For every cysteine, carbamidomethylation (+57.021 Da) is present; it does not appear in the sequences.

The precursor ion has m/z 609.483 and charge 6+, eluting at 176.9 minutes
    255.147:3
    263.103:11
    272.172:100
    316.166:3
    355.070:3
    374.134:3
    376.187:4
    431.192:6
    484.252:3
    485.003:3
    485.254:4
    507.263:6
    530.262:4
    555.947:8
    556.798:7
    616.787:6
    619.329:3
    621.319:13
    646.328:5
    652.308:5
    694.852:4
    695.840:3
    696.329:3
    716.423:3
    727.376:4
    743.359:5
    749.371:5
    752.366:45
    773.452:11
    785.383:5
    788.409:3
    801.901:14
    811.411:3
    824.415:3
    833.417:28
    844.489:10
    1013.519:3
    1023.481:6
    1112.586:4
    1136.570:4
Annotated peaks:
  255.147 y2-NH3
  263.103 internal FD
  272.172 y2
  316.166 internal PAF
  376.187 internal VEF
  431.192 internal PAFD
  484.252 y4
  507.263 b9++
  530.262 internal PAFDV
  556.798 b10++
  621.319 b11++
  694.852 b12++
  743.359 b13-H2O++
  752.366 b13++
  801.901 b14++
  1013.519 b9
  1112.586 b10
First choice: LSAPHLHQEVEFDVLPAFDVLGHVNTSSKPDPR
Probability correct: 0.90
Alternative assignments: nothing close
Modified residues: none; Chemical formula: C164H251N45O50; Theoretical neutral mass: 3650.8481 Da; Share of listed intensity explained: 64%; Protein match: 2'-5'-oligoadenylate synthase 1A (Oas1a, P11928); Location: 137-169; Precursor neutral mass: 3650.854 Da; Residues whose order the peaks leave open: L1-E9, L15-K29, P30-D31, P32-R33

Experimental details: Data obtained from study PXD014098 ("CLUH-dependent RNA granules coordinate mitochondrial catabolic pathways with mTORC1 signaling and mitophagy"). Organism of origin: Mus musculus. The sample: material: primary hepatocytes; genotype: liver-specific Cluh knockout. Digestion protease: trypsin. Instrument used: Q Exactive. Fragmentation used: HCD.